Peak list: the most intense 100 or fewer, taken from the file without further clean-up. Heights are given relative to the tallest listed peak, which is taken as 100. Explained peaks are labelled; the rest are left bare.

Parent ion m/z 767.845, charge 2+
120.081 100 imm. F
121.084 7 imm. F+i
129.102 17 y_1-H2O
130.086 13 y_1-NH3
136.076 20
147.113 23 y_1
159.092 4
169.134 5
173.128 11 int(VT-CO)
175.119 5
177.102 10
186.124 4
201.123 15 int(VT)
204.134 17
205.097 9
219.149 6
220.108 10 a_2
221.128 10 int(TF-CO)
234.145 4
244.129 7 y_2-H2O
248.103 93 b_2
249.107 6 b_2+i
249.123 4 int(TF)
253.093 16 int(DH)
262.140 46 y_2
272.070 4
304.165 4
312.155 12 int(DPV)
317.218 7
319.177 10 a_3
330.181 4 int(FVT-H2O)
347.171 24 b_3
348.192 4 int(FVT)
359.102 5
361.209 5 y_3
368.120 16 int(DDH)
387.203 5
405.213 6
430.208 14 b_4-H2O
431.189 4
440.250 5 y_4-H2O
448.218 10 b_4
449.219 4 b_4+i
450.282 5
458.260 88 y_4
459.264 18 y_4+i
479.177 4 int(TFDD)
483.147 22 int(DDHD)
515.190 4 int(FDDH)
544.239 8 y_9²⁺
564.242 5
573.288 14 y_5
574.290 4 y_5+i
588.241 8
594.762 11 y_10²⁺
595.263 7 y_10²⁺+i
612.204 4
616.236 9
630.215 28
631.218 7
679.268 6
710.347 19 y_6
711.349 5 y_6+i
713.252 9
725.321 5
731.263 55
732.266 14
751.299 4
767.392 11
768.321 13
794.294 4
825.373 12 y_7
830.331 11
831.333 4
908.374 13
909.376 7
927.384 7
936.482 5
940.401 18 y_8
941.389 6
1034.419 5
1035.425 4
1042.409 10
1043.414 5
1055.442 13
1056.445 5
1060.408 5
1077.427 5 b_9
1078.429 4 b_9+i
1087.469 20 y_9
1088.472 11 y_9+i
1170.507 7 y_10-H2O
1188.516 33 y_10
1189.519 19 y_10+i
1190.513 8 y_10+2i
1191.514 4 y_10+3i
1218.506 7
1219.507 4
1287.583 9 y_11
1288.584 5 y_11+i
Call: [+43.0058]-GFVTFDDHDPVDK (99%)
Modifications: carbamylation on the N-terminus
Intensity explained: 67%
Protein: Heterogeneous nuclear ribonucleoproteins A2/B1 (HNRNPA2B1, P22626)
Taxon: Homo sapiens
Measured neutral mass: 1533.675 Da
Stretches of unproven order: G1-F2

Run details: The specimen is from Homo sapiens. Recorded for this sample: clinical group: histologically normal; time: adult; material: CD4+ T cells; extract: basic reversed-phase peptide fractionation; method: basic reversed-phase fractionation, LTQ Orbitrap Elite; fraction: 17. The data were collected using HCD fragmentation.